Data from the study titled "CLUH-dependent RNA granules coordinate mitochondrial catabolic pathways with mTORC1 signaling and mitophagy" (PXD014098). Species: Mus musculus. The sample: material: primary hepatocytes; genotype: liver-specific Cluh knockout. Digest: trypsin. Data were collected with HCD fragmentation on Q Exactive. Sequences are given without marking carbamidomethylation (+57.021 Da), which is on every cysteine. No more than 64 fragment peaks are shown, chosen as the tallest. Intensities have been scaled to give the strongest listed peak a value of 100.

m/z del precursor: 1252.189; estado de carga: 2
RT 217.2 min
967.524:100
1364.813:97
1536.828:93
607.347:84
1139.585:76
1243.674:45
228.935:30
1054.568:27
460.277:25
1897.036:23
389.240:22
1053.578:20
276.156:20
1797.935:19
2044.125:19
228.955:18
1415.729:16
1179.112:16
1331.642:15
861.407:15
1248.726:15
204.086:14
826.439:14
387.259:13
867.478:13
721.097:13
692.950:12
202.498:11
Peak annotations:
276.156,y2
389.240,y3
460.277,y4
607.347,y5
967.524,y9
1053.578,b10
1139.585,y11
1179.112,b23^2
1243.674,parent-NH3^2
1364.813,b13
1536.828,b15
1797.935,b18
1897.036,b19
2044.125,b20
ID: GILERLNAGEVVIGDGGFVFALEK
Estimated probability: 90%
Elemental formula: C114H183N29O34
Calculated monoisotopic mass: 2502.3482 Da
Matched intensity: 74%
Backbone bonds with an ion: 9 of 23
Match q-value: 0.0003
Neutral mass: 2502.363 Da
Order not shown by the fragments: G1-E10, V11-I13, G14-D15, G16-F18